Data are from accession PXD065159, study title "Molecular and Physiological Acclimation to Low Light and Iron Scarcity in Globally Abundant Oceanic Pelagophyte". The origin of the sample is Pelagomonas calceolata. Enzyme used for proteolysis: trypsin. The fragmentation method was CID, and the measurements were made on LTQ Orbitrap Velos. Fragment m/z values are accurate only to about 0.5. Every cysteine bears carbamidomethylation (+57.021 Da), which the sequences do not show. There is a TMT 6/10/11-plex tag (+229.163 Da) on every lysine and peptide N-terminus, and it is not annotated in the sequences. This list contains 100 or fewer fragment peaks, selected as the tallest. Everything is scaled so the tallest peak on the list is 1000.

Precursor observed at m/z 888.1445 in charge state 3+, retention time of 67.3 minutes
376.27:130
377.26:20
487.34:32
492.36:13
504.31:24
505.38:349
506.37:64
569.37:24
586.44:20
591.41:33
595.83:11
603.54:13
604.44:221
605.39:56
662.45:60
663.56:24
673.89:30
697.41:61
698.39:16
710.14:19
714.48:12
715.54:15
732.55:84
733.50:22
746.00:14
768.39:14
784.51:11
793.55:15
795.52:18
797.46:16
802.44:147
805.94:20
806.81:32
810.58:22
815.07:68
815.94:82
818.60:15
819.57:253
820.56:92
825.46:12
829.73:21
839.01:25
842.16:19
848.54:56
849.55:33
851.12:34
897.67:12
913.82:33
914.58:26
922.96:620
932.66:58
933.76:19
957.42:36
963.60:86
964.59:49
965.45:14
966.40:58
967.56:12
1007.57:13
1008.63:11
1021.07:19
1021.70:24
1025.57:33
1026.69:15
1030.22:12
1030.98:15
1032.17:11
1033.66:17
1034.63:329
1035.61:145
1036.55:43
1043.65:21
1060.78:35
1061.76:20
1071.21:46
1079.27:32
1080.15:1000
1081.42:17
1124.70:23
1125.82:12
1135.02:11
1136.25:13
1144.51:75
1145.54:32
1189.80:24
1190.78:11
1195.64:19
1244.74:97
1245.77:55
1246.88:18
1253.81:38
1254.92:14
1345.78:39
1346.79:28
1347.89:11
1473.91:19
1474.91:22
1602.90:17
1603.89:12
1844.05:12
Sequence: FDVAWDAPLTQEQLSQVEK 0.99
Modified residues: only the fixed ones; Calculated mass: 2661.4056 Da; Error: +2.3 ppm; Matched intensity: 54%; Cleavages seen: 15 of 18; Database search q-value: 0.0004; Taxon: Pelagomonas calceolata
Marked peaks:
| m/z | ion |
|---|---|
| 376.27 | y1 |
| 487.34 | y2-H2O |
| 505.38 | y2 |
| 506.37 | y2 isotope |
| 586.44 | y3-H2O |
| 591.41 | b3 |
| 604.44 | y3 |
| 605.39 | y3 isotope |
| 662.45 | b4 |
| 663.56 | b4 isotope |
| 732.55 | y4 |
| 733.50 | y4 isotope |
| 815.07 | y12++ |
| 819.57 | y5 |
| 848.54 | b5 |
| 849.55 | b5 isotope |
| 922.96 | b14++ |
| 932.66 | y6 |
| 933.76 | y6 isotope |
| 963.60 | b6 |
| 964.59 | b6 isotope |
| 1034.63 | b7 |
| 1035.61 | b7 isotope |
| 1043.65 | y7-NH3 |
| 1060.78 | y7 |
| 1061.76 | y7 isotope |
| 1189.80 | y8 |
| 1190.78 | y8 isotope |
| 1244.74 | b9 |
| 1245.77 | b9 isotope |
| 1345.78 | b10 |
| 1346.79 | b10 isotope |
| 1602.90 | b12 |
| 1603.89 | b12 isotope |
| 1844.05 | b14 |